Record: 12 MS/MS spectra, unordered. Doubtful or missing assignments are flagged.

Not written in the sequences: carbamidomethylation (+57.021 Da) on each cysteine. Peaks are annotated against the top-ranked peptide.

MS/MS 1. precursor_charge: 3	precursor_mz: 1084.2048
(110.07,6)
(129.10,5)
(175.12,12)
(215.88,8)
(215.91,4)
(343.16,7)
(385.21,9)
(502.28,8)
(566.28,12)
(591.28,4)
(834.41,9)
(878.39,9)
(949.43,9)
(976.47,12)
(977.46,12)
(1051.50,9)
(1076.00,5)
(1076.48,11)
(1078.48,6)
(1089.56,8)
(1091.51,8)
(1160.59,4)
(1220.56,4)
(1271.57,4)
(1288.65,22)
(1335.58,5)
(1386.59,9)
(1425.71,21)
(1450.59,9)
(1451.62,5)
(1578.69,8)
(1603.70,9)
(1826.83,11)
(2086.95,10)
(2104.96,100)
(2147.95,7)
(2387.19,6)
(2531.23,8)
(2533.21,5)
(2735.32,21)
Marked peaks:
y(13): 1288.65
y(27): 2735.32
y(14): 1425.71
y(1): 175.12
y(9): 976.47
b(4)-H2O: 385.21
y(10): 1089.56
y(25): 2531.23
int(NEV): 343.16
immonium H: 110.07
y(23): 2387.19
y(11): 1160.59
Ranking:
- VTTTIGFGSPN[Deamidated]KANSYSVHGAALGTNEVEATR - 0.40
- VTTTIGFGSPNKAN[Deamidated]SYSVHGAALGTNEVEATR - 0.40
Precursor neutral mass: 3249.593 Da

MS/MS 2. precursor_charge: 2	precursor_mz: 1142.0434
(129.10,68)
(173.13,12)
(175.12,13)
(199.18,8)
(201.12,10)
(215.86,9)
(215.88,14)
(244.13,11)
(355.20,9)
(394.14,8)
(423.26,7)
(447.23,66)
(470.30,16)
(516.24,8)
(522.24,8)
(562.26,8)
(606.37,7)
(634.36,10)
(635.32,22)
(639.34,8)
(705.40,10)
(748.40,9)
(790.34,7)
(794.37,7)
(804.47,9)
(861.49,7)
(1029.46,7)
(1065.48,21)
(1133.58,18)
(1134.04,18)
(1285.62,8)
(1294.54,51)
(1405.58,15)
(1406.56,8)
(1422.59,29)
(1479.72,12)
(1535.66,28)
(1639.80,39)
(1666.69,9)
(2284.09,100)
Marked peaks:
y(5): 447.23
y(13): 1294.54
y(14): 1422.59
y(15): 1535.66
y(10): 1065.48
b(4): 470.30
y(14)-NH3: 1405.58
y(1): 175.12
b(6): 748.40
a(2): 199.18
int(DFM): 394.14
y(6): 562.26
int(KDFM): 522.24
b(7): 861.49
y(8): 790.34
Ranking:
- IIKDFMIQGGDFQNNN[Deamidated]GTGGR - 0.90
Share of listed intensity explained: 40%
Bonds covered: 9 of 20
Precursor neutral mass: 2282.072 Da

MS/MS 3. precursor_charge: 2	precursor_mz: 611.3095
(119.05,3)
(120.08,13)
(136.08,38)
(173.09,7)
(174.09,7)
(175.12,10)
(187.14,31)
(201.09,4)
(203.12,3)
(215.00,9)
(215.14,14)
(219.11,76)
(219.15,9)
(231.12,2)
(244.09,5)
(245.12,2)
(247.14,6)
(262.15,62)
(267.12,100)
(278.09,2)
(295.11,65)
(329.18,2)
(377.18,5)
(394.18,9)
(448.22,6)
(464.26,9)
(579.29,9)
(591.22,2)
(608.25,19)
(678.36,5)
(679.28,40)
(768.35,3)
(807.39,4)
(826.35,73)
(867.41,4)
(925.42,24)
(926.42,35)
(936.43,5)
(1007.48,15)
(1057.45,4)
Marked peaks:
a(2): 187.14
y(9): 1007.48
b(2): 215.14
immonium F: 120.08
y(1): 175.12
y(4): 464.26
y(5): 579.29
y(6): 678.36
y(7): 807.39
Ranking:
- TLAEEVN[Deamidated]AAFR - 0.95
Share of listed intensity explained: 15%
Bonds covered: 6 of 10
Precursor neutral mass: 1220.604 Da

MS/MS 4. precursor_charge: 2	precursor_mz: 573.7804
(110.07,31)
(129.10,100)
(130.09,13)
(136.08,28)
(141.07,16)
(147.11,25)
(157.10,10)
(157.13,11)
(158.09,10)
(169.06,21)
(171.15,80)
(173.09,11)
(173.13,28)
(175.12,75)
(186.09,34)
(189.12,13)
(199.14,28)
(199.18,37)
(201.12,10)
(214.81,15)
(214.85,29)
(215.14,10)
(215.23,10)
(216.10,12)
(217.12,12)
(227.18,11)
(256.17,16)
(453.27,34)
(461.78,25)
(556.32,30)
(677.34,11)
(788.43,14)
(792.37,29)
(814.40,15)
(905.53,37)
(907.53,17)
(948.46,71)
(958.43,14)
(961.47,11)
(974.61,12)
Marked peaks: no assignments
Ranking: unassigned
Precursor neutral mass: 1145.546 Da

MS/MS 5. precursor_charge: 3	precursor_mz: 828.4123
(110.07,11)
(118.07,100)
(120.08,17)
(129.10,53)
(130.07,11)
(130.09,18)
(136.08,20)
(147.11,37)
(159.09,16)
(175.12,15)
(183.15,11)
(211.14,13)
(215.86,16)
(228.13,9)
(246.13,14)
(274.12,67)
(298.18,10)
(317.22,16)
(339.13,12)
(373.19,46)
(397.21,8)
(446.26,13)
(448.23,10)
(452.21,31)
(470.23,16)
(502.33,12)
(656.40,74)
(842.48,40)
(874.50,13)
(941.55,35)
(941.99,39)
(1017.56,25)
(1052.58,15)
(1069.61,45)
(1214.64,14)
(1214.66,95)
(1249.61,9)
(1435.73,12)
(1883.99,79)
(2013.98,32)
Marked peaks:
y(1)-H2O: 129.10
y(9)-NH3: 1069.61
y(17)++: 941.99
y(1): 147.11
y(18): 2013.98
b(5)-H2O: 452.21
immonium Y: 136.08
y(1)-NH3: 130.09
b(5): 470.23
y(12): 1435.73
b(4)-H2O: 339.13
y(4): 502.33
immonium H: 110.07
int(PSL): 298.18
int(PGGHV): 448.23
Ranking:
- N[Deamidated]GPSLMPGGHVDAYNNIKDILEK - 0.55
Precursor neutral mass: 2482.215 Da

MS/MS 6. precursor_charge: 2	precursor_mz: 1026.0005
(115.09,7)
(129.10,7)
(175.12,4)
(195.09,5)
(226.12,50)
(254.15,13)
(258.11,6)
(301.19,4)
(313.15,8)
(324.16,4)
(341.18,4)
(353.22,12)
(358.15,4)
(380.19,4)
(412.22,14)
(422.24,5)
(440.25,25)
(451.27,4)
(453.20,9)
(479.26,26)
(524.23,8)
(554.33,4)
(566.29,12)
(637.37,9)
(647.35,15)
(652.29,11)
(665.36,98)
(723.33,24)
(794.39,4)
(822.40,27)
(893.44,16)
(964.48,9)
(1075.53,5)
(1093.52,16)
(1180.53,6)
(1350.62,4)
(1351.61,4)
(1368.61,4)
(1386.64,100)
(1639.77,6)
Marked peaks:
y(15): 1386.64
b(7): 665.36
int(PQ): 226.12
int(PQPGV): 479.26
b(7)-H2O: 647.35
b(4): 412.22
int(PGV): 254.15
b(6): 566.29
int(PPEE): 453.20
a(7): 637.37
int(SPQ): 313.15
int(PPEEA): 524.23
y(18): 1639.77
int(EAG): 258.11
int(PQPG): 380.19
int(PPE): 324.16
y(15)-H2O: 1368.61
Ranking:
- VSPQPGVPPEEAGAAVAAESST - 0.60
Precursor neutral mass: 2049.986 Da

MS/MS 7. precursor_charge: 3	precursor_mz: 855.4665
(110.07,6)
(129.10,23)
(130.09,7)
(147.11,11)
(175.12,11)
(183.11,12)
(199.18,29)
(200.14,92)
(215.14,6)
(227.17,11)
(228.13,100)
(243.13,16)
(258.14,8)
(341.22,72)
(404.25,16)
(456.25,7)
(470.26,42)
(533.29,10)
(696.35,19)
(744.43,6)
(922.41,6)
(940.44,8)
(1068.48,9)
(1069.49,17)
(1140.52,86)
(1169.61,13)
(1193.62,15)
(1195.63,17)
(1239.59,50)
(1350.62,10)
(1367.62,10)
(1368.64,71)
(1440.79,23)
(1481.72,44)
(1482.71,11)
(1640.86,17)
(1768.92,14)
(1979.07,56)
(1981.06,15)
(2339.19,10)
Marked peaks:
a(2): 199.18
y(14): 1440.79
b(24)++: 1195.63
y(16): 1640.86
y(17): 1768.92
y(23)++: 1169.61
y(1): 175.12
b(2): 227.17
y(7): 744.43
Ranking:
- LIGATNP[Oxidation]LQAEPGTIRGDLAVQTGR - 0.30
Precursor neutral mass: 2563.378 Da

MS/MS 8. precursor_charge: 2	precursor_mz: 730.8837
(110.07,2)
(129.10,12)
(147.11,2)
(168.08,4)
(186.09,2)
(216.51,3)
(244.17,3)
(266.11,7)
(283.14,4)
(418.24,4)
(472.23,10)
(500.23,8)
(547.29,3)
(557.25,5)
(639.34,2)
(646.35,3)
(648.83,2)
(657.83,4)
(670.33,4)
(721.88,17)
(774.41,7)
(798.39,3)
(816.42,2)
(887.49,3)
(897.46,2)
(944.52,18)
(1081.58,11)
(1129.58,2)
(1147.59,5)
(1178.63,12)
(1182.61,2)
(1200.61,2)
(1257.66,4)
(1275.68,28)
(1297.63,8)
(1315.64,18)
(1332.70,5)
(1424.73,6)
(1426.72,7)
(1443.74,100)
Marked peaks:
y(11): 1275.68
y(8): 944.52
precursor-H2O++: 721.88
y(1)-H2O: 129.10
y(10): 1178.63
y(9): 1081.58
b(5)-NH3: 500.23
b(12)-NH3: 1297.63
y(6): 774.41
b(3)-NH3: 266.11
y(12): 1332.70
b(6)-NH3: 557.25
b(12)++: 657.83
b(2)-H2O: 168.08
y(11)-H2O: 1257.66
b(3): 283.14
b(7)-NH3: 670.33
y(3): 418.24
y(4): 547.29
b(8)-NH3: 798.39
y(5): 646.35
y(7): 887.49
immonium H: 110.07
b(11)-NH3: 1182.61
b(2): 186.09
b(12)-H2O++: 648.83
b(9)-NH3: 897.46
y(1): 147.11
Ranking:
- QGPPHGIQVERDK - 0.99
Share of listed intensity explained: 53%
Bonds covered: 11 of 12
Precursor neutral mass: 1459.753 Da

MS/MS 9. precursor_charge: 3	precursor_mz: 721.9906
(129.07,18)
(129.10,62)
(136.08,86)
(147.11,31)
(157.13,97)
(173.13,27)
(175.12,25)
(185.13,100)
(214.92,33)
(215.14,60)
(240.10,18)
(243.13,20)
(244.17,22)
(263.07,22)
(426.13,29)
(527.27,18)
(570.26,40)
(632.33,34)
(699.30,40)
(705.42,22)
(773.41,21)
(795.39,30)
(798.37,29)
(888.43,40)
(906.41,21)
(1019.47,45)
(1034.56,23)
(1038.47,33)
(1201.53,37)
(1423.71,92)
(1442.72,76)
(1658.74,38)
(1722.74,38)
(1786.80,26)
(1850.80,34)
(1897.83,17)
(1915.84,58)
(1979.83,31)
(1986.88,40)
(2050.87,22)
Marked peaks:
b(2): 185.13
a(2): 157.13
immonium Y: 136.08
y(1)-H2O: 129.10
y(15)-CH4SO: 1915.84
y(5): 699.30
y(16)-CH4SO: 1986.88
y(4): 570.26
y(13)-CH4SO: 1658.74
y(13): 1722.74
b(10)-H2O: 1201.53
y(14): 1850.80
y(15): 1979.83
y(1): 147.11
y(6): 798.37
y(14)-CH4SO: 1786.80
y(16): 2050.87
Ranking:
- LAEQAERYEEM[Oxidation]VEYMEK - 0.90
Share of listed intensity explained: 52%
Bonds covered: 8 of 16
Precursor neutral mass: 2162.950 Da

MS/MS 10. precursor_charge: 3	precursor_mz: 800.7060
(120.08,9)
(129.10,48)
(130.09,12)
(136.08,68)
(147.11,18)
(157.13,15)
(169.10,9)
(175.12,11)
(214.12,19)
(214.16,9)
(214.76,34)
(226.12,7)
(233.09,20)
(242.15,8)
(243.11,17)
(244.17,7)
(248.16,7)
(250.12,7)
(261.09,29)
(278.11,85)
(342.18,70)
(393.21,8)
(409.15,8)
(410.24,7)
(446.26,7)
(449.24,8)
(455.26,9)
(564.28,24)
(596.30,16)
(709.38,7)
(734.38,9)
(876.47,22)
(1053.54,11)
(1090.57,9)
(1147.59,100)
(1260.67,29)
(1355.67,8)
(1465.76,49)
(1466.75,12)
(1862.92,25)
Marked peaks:
b(2): 278.11
immonium Y: 136.08
y(13): 1465.76
y(1)-H2O: 129.10
b(2)-NH3: 261.09
y(18): 1862.92
y(1): 147.11
y(5): 596.30
y(1)-NH3: 130.09
y(9): 1053.54
int(PA): 169.10
immonium F: 120.08
b(3): 409.15
y(4): 449.24
y(2): 248.16
y(6): 709.38
a(2): 250.12
int(GPA): 226.12
y(7)-H2O++: 410.24
Ranking:
- YNMEN[Deamidated]GGPAPESVTDKIFSNTK - 0.90
Share of listed intensity explained: 49%
Bonds covered: 10 of 21
Precursor neutral mass: 2399.096 Da

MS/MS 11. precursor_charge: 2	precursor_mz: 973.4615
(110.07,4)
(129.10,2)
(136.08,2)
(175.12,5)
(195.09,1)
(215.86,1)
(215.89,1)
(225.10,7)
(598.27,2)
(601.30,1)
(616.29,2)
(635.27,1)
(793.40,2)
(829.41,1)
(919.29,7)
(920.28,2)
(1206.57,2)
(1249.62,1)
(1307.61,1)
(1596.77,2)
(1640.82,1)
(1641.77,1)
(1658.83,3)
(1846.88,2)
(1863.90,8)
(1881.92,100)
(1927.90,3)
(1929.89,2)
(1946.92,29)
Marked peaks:
y(1): 175.12
immonium H: 110.07
b(8)-H2O: 793.40
y(10): 1206.57
immonium Y: 136.08
y(11): 1307.61
y(4): 635.27
Ranking:
- YLTGGFTANTTLAHYCR - 0.85
Share of listed intensity explained: 8%
Bonds covered: 4 of 16
Precursor neutral mass: 1944.908 Da

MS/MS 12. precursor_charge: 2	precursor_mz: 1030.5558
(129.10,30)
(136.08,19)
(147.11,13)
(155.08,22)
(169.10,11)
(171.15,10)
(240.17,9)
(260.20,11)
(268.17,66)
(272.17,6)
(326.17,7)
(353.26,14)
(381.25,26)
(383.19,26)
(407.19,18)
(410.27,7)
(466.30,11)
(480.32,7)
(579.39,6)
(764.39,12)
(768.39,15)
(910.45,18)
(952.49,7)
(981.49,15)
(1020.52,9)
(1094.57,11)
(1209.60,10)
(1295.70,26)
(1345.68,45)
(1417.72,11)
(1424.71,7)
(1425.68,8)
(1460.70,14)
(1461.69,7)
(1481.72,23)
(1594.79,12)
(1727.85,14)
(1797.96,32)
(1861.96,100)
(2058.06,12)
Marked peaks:
y(19): 1861.96
int(PGL): 268.17
y(19)-CH4SO: 1797.96
y(1)-H2O: 129.10
int(PGLL): 381.25
y(15): 1481.72
y(8): 910.45
y(9): 981.49
y(1): 147.11
y(16): 1594.79
y(10): 1094.57
y(15)-CH4SO: 1417.72
y(2): 260.20
b(5): 466.30
a(2): 171.15
y(11): 1209.60
b(6): 579.39
Ranking:
- VVPGLLGGSADLASSN[Deamidated]M[Oxidation]TLLK - 0.90
Share of listed intensity explained: 56%
Bonds covered: 9 of 20
Precursor neutral mass: 2059.097 Da

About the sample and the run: The origin of the sample is Brachypodium distachyon. The study looks for proteins that interact with the Brachypodium distachyon Regulator of Stress and Flowering protein (BdRFS) in healthy leaf tissue. An N-terminally His-SUMO-tagged BdRFS, truncated by its first 45 residues to make it soluble, was used as bait for co-immunoprecipitation, and the eluted proteins were identified by LC-MS/MS. Digest: trypsin. Recorded on Q Exactive HF. Charge deconvolution was applied to those fragments whose charge was readable.